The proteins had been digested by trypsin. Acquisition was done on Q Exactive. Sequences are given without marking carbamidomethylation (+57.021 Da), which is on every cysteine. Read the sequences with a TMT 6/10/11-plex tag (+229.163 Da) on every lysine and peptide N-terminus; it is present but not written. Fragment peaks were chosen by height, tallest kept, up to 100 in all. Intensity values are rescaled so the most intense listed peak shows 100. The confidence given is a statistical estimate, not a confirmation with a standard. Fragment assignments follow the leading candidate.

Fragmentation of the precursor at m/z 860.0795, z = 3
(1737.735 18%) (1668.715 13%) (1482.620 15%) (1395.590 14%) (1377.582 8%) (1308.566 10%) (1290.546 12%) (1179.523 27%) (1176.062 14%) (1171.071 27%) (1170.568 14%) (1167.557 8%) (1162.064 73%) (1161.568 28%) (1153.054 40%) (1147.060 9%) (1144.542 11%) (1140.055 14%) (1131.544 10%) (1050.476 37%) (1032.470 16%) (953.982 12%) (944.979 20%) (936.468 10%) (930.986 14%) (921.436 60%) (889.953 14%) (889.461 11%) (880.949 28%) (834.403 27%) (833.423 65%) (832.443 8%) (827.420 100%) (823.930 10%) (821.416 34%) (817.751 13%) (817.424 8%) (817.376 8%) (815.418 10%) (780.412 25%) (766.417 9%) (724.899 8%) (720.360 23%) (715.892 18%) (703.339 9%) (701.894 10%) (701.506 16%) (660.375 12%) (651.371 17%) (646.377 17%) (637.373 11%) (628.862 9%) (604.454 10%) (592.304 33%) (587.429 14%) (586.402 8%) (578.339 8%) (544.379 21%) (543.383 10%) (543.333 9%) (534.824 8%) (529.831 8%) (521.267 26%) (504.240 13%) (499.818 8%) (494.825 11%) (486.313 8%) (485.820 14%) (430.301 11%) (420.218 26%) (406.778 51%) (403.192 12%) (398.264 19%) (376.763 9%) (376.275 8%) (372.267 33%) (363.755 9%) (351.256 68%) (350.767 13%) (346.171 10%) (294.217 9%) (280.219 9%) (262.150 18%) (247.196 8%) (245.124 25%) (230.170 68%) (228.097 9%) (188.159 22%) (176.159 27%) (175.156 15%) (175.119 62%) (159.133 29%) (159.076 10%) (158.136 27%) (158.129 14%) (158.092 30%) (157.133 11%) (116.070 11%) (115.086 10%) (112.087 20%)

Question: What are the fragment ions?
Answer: 175.119 = y1+ +R; 262.150 = y2+ +S; 420.218 = y4+ +GT; 521.267 = y5+ +T; 592.304 = y6+ +A; 720.360 = y7+ +Q; 834.403 = y8+ +N; 921.436 = y9+ +S; 1050.476 = y10+ +E; 1179.523 = y11+ +E; 1308.566 = y12+ +E; 1395.590 = y13+ +S; 1482.620 = y14+ +S; 1668.715 = y15+ +W; 587.429 = b1+ +K; 294.217 = b1++; 372.267 = b2++ +R; 158.092 = y1-NH3+; 245.124 = y2-NH3+; 346.171 = y3-NH3+; 403.192 = y4-NH3+; 504.240 = y5-NH3+; 703.339 = y7-NH3+; 817.376 = y8-NH3+; 1032.470 = y10-H2O+; 1290.546 = y12-H2O+; 1377.582 = y13-H2O+; 1737.735 = y16-H3PO4+; 363.755 = b2-NH3++; 406.778 = b3-H3PO4++; 499.818 = b4-H3PO4++; 543.333 = b5-H3PO4++; 651.371 = b7-H3PO4++; 715.892 = b8-H3PO4++; 780.412 = b9-H3PO4++; 823.930 = b10-H3PO4++; 880.949 = b11-H3PO4++; 944.979 = b12-H3PO4++; 827.420 = prec-H3PO4+++; 159.076 = int. TG; 112.087 = imm R-NH3; 230.170 = whole tag

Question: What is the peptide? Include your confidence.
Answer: KRS(ph)WSSEEESNQATGTSR
Chance of being right: 0.99
Alternatives: nothing close

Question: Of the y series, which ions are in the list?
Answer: y1, y2, y4, y5, y6, y7, y8, y9, y10, y11, y12, y13, y14 and y15.

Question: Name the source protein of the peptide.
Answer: F-box DNA helicase 1 (FBH1, Q8NFZ0), residues 122 to 139.